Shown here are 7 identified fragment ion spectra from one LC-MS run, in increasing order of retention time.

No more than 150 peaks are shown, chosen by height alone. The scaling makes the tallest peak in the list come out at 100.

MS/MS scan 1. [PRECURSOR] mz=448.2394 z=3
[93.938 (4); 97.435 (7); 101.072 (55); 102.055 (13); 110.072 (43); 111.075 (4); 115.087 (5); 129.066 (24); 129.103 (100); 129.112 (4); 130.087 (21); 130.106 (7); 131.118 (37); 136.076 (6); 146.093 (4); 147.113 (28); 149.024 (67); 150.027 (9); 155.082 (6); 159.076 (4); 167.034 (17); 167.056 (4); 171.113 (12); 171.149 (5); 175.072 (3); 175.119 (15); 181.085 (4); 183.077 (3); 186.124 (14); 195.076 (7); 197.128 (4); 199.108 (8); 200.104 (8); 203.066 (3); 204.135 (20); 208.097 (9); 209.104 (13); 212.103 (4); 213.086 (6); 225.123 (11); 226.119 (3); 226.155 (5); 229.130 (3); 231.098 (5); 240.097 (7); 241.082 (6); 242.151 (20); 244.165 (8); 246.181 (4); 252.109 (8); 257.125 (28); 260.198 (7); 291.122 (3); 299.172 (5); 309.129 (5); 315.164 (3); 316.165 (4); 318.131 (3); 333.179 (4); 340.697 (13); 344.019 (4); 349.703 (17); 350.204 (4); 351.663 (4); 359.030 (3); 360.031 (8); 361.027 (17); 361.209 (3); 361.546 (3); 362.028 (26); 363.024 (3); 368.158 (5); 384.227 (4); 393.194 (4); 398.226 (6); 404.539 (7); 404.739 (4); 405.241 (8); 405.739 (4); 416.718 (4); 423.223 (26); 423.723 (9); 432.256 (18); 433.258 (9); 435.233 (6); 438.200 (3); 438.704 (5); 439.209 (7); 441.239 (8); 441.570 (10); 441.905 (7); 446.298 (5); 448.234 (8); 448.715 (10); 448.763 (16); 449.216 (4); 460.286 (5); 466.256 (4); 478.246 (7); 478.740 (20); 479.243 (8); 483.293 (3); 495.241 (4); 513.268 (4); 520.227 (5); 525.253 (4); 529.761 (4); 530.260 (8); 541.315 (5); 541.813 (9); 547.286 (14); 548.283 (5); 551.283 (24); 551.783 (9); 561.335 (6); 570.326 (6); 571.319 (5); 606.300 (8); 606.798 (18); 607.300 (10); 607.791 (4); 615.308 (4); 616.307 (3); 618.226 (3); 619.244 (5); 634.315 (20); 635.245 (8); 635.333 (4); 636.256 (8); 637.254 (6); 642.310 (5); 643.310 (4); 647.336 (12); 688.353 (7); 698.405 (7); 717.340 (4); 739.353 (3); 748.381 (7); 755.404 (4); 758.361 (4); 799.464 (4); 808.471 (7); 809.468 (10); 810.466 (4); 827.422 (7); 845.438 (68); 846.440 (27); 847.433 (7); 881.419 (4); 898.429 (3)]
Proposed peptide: LQGAQPTGKEEGK
ID confidence: firm
Other candidates: none
Fragment ions: 147.11 (y1), 204.14 (y2), 333.18 (y3), 647.34 (y6), 748.38 (y7), 845.44 (y8), 423.22 (y8++), 551.28 (y11++), 615.31 (y12++), 242.15 (b2), 299.17 (b3), 129.10 (y1-H2O), 130.09 (y1-NH3), 186.12 (y2-H2O), 315.16 (y3-H2O), 827.42 (y8-H2O), 478.25 (y9-H2O++), 478.74 (y9-NH3++), 606.30 (y12-H2O++), 606.80 (y12-NH3++), 225.12 (b2-NH3), 257.13 (int. QGA), 384.23 (int. PTGK), 513.27 (int. PTGKE), 642.31 (int. PTGKEE), 101.07 (Imm-Q), 102.06 (Imm-E), 130.11 (y1-H2O isotope), 423.72 (y8++ isotope), 479.24 (y9-NH3++ isotope), 551.78 (y11++ isotope), 607.30 (y12-NH3++ isotope), 643.31 (int. PTGKEE isotope), 846.44 (y8 isotope)

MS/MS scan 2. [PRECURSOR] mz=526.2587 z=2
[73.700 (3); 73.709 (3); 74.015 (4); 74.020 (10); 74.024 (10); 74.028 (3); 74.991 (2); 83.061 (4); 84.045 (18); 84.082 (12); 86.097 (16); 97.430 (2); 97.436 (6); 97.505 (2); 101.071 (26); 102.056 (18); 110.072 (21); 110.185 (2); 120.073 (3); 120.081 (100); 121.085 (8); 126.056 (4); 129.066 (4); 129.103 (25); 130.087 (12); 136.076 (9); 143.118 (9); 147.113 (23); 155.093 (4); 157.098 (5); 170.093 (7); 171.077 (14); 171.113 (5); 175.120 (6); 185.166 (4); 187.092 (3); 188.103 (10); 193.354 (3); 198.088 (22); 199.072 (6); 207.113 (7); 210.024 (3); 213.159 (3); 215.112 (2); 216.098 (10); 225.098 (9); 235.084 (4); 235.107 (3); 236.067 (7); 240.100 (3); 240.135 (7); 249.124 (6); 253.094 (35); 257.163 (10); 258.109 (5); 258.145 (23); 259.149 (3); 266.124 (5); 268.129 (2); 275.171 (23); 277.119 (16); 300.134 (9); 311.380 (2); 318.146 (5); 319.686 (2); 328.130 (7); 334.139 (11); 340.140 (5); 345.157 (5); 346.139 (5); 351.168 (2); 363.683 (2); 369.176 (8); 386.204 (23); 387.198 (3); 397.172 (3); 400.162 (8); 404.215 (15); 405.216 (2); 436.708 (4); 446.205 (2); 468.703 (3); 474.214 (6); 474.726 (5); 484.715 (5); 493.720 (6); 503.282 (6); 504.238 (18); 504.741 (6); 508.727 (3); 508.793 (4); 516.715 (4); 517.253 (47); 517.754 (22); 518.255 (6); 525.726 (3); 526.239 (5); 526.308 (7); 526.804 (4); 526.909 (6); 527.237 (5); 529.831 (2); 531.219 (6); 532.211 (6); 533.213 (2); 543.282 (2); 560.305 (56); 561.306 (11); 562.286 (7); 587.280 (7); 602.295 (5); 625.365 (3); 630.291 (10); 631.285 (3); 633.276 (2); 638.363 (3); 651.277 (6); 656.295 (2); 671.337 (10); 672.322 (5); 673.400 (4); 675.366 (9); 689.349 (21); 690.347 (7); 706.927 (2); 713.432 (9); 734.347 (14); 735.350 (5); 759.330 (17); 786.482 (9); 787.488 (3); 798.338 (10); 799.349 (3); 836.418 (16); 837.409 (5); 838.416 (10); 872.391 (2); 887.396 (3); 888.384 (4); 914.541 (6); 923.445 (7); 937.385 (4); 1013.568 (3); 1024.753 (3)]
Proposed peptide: QSFEGVEQK
ID confidence: firm
Other candidates: none
Fragment ions: 147.11 (y1), 275.17 (y2), 404.22 (y3), 503.28 (y4), 560.31 (y5), 689.35 (y6), 836.42 (y7), 923.45 (y8), 216.10 (b2), 129.10 (y1-H2O), 130.09 (y1-NH3), 257.16 (y2-H2O), 258.15 (y2-NH3), 386.20 (y3-H2O), 543.28 (y5-NH3), 671.34 (y6-H2O), 672.32 (y6-NH3), 198.09 (b2-H2O), 199.07 (b2-NH3), 345.16 (b3-H2O), 346.14 (b3-NH3), 531.22 (b5-H2O), 532.21 (b5-NH3), 630.29 (b6-H2O), 759.33 (b7-H2O), 887.40 (b8-H2O), 888.38 (b8-NH3), 101.07 (a1), 188.10 (a2), 517.25 (p-H2O++), 157.10 (int. GV), 207.11 (int. SF-CO), 235.11 (int. SF), 240.10 (int. EQ-H2O), 249.12 (int. FE-CO), 258.11 (int. EQ), 277.12 (int. FE), 334.14 (int. FEG), 84.05 (Imm-E-H2O), 84.08 (Imm-K-NH3), 102.06 (Imm-E), 120.08 (Imm-F), 121.09 (Imm-F isotope), 259.15 (y2-NH3 isotope), 405.22 (y3 isotope), 517.75 (p-H2O++ isotope), 518.26 (p-H2O++ 2nd isotope), 533.21 (b5-NH3 isotope), 561.31 (y5 isotope), 690.35 (y6 isotope)

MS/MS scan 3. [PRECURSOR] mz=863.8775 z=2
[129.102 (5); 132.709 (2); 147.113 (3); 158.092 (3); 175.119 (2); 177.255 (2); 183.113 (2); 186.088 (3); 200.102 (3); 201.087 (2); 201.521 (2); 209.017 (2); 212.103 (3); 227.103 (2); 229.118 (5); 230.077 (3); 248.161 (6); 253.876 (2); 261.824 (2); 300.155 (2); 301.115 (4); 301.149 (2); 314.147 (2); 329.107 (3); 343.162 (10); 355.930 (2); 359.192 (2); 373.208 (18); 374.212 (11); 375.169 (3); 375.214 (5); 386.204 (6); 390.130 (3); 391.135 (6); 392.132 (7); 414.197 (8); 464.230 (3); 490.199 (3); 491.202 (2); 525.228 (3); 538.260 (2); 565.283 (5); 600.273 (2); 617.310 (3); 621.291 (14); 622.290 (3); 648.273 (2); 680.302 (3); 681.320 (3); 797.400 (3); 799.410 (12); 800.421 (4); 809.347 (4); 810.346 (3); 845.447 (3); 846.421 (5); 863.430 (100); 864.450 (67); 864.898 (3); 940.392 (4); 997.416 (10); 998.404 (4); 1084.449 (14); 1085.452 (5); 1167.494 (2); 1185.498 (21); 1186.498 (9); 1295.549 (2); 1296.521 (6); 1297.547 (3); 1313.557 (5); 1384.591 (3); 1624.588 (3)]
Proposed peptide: LDNAQTSGMEDTSETK
ID confidence: firm
Other candidates: none
Fragment ions: 147.11 (y1), 248.16 (y2), 464.23 (y4), 565.28 (y5), 680.30 (y6), 809.35 (y7), 940.39 (y8), 997.42 (y9), 1084.45 (y10), 1185.50 (y11), 1313.56 (y12), 1384.59 (y13), 229.12 (b2), 343.16 (b3), 414.20 (b4), 129.10 (y1-H2O), 359.19 (y3-H2O), 1167.49 (y11-H2O), 1295.55 (y12-H2O), 1296.52 (y12-NH3), 648.27 (y12-H2O++), 525.23 (b5-NH3), 386.20 (a4), 158.09 (int. NA-CO), 186.09 (int. NA), 200.10 (int. AQ), 230.08 (int. DN), 301.12 (int. DNA), 301.15 (int. AQT), 314.15 (int. NAQ), 810.35 (y7 isotope), 1085.45 (y10 isotope), 1186.50 (y11 isotope)

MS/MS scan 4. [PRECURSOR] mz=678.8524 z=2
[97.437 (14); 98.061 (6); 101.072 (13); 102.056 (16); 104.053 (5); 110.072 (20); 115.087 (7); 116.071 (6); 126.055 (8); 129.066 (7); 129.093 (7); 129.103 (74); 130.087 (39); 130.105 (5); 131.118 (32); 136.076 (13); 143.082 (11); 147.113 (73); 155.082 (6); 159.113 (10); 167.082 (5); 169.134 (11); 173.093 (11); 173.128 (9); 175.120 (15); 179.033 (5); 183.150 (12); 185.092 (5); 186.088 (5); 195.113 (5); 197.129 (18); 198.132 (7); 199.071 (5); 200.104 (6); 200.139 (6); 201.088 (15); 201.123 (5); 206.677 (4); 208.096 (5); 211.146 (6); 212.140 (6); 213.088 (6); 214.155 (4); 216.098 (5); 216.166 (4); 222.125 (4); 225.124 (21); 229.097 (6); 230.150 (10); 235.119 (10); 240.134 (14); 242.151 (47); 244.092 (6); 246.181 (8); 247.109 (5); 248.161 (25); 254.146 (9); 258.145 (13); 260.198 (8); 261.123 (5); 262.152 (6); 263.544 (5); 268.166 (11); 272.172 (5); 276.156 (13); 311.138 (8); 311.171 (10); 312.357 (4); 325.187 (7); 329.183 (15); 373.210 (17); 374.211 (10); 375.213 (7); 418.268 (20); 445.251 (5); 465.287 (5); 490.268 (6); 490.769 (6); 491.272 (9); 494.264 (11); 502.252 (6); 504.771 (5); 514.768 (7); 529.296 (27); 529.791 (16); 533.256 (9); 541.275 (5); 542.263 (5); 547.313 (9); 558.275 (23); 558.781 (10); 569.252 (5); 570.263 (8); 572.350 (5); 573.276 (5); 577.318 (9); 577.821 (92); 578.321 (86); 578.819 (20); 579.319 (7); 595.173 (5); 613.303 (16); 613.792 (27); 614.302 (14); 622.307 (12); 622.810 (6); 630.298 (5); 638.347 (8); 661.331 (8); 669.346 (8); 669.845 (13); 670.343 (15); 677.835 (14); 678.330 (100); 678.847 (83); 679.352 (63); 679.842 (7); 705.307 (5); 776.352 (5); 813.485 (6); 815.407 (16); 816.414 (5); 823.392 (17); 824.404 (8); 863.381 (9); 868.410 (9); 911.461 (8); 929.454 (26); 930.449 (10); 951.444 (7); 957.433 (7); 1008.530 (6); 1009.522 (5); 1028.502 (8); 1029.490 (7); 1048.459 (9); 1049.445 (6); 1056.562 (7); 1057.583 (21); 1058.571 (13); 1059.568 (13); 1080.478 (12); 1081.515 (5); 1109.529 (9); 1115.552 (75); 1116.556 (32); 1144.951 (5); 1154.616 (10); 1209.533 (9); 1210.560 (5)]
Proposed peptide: IQSVNHMEGLTK
ID confidence: firm
Other candidates: none
Fragment ions: 147.11 (y1), 248.16 (y2), 418.27 (y4), 547.31 (y5), 815.41 (y7), 929.45 (y8), 1028.50 (y9), 514.77 (y9++), 1115.55 (y10), 558.28 (y10++), 622.31 (y11++), 242.15 (b2), 329.18 (b3), 1109.53 (b10), 129.10 (y1-H2O), 130.09 (y1-NH3), 230.15 (y2-H2O), 529.30 (y5-H2O), 613.30 (y11-H2O++), 613.79 (y11-NH3++), 225.12 (b2-NH3), 311.17 (b3-H2O), 661.33 (b6-H2O), 214.16 (a2), 669.85 (p-H2O++), 670.34 (p-NH3++), 216.10 (int. QS), 101.07 (Imm-Q), 102.06 (Imm-E), 104.05 (Imm-M), 110.07 (Imm-H), 130.11 (y1-H2O isotope), 558.78 (y10++ isotope), 622.81 (y11++ isotope), 816.41 (y7 isotope), 1116.56 (y10 isotope)

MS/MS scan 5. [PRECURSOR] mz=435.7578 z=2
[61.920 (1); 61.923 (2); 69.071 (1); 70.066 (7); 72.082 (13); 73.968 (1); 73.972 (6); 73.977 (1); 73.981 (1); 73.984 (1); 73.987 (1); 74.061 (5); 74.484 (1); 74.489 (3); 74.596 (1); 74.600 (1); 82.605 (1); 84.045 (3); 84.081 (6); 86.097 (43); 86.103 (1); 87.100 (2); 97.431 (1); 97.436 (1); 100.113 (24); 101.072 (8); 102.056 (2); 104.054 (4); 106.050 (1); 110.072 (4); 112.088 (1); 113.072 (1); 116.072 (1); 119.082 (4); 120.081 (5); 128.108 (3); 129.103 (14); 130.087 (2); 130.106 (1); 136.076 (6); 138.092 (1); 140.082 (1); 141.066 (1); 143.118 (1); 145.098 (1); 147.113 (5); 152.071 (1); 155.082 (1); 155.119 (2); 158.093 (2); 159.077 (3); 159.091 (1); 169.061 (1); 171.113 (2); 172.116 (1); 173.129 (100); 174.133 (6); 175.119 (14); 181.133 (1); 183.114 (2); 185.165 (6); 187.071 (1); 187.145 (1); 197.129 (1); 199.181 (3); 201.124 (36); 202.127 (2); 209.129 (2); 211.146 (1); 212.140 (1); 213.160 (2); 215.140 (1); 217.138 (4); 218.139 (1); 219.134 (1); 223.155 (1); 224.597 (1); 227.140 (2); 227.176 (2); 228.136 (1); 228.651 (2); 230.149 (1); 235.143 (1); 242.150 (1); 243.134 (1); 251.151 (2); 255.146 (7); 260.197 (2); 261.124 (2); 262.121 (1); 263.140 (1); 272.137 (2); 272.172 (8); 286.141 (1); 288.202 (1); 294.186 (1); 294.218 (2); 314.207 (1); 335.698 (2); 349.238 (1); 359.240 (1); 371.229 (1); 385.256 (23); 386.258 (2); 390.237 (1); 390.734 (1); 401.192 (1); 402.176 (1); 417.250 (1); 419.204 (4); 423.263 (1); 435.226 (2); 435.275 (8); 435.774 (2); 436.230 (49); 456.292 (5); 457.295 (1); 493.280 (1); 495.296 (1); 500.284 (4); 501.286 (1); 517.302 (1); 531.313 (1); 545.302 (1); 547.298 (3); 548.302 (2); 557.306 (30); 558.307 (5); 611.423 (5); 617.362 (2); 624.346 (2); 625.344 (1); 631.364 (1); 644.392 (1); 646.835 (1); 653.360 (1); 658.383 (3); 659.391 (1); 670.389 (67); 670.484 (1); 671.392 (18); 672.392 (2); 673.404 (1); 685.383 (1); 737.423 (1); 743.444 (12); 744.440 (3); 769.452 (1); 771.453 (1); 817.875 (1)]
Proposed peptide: TVLGDIPR
ID confidence: firm
Other candidates: none
Fragment ions: 175.12 (y1), 272.17 (y2), 385.26 (y3), 500.28 (y4), 557.31 (y5), 670.39 (y6), 335.70 (y6++), 769.45 (y7), 201.12 (b2), 314.21 (b3), 371.23 (b4), 158.09 (y1-NH3), 255.15 (y2-NH3), 653.36 (y6-NH3), 183.11 (b2-H2O), 74.06 (a1), 173.13 (a2), 143.12 (int. LG-CO), 171.11 (int. LG), 185.17 (int. VL-CO), 211.15 (int. IP), 213.16 (int. VL), 286.14 (int. LGD), 70.07 (Imm-P), 72.08 (Imm-V), 86.10 (Imm-L/I), 112.09 (Imm-R-NH3), 87.10 (Imm-L/I isotope), 174.13 (a2 isotope), 202.13 (b2 isotope), 386.26 (y3 isotope), 501.29 (y4 isotope), 558.31 (y5 isotope), 671.39 (y6 isotope), 672.39 (y6 2nd isotope)

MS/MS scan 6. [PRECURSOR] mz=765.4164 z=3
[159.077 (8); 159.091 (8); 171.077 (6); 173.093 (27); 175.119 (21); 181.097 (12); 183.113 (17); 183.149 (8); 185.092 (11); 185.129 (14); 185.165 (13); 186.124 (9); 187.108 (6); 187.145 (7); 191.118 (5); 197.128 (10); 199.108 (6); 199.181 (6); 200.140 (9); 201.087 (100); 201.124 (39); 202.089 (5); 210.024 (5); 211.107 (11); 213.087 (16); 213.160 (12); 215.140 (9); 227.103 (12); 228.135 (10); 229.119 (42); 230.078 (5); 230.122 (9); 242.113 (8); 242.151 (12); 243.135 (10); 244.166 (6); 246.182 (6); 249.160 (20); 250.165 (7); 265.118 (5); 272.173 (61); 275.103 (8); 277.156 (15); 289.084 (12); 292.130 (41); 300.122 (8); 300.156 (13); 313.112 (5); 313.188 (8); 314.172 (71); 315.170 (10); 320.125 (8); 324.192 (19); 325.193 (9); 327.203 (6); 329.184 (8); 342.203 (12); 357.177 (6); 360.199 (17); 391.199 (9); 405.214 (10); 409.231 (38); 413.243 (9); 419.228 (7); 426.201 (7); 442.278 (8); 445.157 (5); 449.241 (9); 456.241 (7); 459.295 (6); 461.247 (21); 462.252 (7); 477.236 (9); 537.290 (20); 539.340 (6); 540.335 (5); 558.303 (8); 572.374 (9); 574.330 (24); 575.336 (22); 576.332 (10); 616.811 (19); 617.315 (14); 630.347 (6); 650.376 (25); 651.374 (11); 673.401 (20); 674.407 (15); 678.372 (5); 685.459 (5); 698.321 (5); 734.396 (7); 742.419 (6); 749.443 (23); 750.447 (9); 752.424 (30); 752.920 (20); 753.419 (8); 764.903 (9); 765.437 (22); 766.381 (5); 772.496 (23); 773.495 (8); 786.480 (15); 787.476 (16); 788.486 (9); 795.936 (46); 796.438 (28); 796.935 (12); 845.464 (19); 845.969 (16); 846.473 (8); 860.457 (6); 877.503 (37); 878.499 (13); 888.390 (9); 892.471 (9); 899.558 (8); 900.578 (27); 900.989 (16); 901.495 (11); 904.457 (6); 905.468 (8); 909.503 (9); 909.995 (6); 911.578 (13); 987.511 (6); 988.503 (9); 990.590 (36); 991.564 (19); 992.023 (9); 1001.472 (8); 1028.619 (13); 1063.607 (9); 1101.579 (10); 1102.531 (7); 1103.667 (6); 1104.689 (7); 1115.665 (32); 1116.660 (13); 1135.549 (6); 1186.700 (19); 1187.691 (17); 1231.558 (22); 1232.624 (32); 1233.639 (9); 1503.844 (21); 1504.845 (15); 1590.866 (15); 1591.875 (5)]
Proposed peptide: AELYQVSPDSTLLQVLQHPR
ID confidence: firm
Other candidates: none
Fragment ions: 175.12 (y1), 272.17 (y2), 409.23 (y3), 537.29 (y4), 650.38 (y5), 749.44 (y6), 877.50 (y7), 990.59 (y8), 1103.67 (y9), 1503.84 (y13), 752.42 (y13++), 1590.87 (y14), 795.94 (y14++), 845.46 (y15++), 909.50 (y16++), 201.09 (b2), 314.17 (b3), 477.24 (b4), 1186.70 (y10-H2O), 900.99 (y16-NH3++), 173.09 (a2), 449.24 (a4), 300.12 (int. SPD), 315.17 (int. QVS), 391.20 (int. YQV), 405.21 (int. LYQ), 202.09 (b2 isotope), 651.37 (y5 isotope), 750.45 (y6 isotope), 752.92 (y13++ isotope), 753.42 (y13++ 2nd isotope), 796.44 (y14++ isotope), 796.94 (y14++ 2nd isotope), 845.97 (y15++ isotope), 846.47 (y15++ 2nd isotope), 878.50 (y7 isotope), 901.50 (y16-NH3++ isotope), 1504.85 (y13 isotope), 1591.88 (y14 isotope)

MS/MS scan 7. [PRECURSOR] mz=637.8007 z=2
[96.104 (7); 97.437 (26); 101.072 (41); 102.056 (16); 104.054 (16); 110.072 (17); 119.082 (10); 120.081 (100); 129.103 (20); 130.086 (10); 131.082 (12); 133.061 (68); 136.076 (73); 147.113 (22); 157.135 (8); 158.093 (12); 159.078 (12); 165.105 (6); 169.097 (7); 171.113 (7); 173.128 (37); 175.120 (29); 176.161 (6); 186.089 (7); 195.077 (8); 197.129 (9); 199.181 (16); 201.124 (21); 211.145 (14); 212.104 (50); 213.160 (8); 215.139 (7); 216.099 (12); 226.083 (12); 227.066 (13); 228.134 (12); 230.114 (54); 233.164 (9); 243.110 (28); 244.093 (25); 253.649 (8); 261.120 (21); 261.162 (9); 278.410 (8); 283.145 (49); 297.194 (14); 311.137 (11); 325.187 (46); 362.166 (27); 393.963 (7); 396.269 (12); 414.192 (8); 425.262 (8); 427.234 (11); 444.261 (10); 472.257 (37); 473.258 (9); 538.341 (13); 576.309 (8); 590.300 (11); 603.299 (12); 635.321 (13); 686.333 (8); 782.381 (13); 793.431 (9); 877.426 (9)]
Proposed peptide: FYPNLFMTQN
ID confidence: firm
Other candidates: none
Fragment ions: 133.06 (y1), 261.12 (y2), 362.17 (y3), 311.14 (b2), 635.32 (b5), 782.38 (b6), 243.11 (y2-H2O), 244.09 (y2-NH3), 283.15 (a2), 325.19 (int. PNL), 472.26 (int. PNLF), 603.30 (int. PNLFM), 101.07 (Imm-Q), 104.05 (Imm-M), 120.08 (Imm-F), 136.08 (Imm-Y), 473.26 (int. PNLF isotope)

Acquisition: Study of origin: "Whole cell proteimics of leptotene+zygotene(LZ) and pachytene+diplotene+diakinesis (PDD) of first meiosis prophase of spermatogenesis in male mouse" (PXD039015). Material from Mus musculus was analysed. The study asks how L-2-hydroxyglutarate made by the testis-specific lactate dehydrogenase C affects centromeres and heterochromatin during male meiosis. This dataset compares whole-cell proteomes of FACS-sorted leptotene/zygotene cells with pachytene/diplotene/diakinesis germ cells from reporter mouse testes, with five to six replicates per stage. Protease: trypsin. Measured on Q Exactive Plus (HCD).